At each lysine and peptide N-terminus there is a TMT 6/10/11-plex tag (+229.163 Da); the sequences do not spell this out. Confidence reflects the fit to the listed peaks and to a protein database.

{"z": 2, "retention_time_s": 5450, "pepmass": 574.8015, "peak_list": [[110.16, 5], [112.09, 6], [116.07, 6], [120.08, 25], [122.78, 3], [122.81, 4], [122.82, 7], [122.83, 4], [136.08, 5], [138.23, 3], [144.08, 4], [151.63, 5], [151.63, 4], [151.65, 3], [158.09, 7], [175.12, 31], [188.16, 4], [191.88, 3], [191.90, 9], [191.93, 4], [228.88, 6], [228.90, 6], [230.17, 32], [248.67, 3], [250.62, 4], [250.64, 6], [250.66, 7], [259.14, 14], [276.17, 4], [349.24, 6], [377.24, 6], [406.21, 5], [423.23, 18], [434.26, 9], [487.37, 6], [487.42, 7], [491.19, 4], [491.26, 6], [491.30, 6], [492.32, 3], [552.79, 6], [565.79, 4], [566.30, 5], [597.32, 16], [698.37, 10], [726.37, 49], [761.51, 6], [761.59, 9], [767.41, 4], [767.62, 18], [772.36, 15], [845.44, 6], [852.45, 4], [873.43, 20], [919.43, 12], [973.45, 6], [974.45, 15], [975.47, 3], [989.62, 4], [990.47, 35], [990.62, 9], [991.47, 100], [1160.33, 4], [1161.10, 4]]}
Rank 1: FGYEFTR
Posterior probability: 99%
Close rivals: none close
Formula: C52[13C]4H78N11[15N]O14 | Calculated monoisotopic mass: 1147.5865 Da | Error: +1.7 ppm | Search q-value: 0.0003 | Precursor neutral mass: 1147.588 Da
Labelled peaks:
- R-17 immonium, 112.09
- F immonium, 120.08
- Y immonium, 136.08
- y1-17, 158.09
- y1, 175.12
- intact tag, 230.17
- y2-17, 259.14
- y2, 276.17
- a1, 349.24
- b1, 377.24
- y3-17, 406.21
- y3, 423.23
- b2, 434.26
- precursor-18^2, 565.79
- b3, 597.32
- a4, 698.37
- b4, 726.37
- y6, 772.36
- a5, 845.44
- b5, 873.43

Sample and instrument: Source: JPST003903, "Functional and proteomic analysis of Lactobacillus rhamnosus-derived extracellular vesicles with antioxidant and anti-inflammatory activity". The biological material was derived from Lacticaseibacillus rhamnosus. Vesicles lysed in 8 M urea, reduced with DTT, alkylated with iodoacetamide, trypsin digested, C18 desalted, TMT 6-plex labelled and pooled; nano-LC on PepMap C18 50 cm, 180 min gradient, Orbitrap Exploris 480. Enzyme: trypsin. Frag. method: HCD.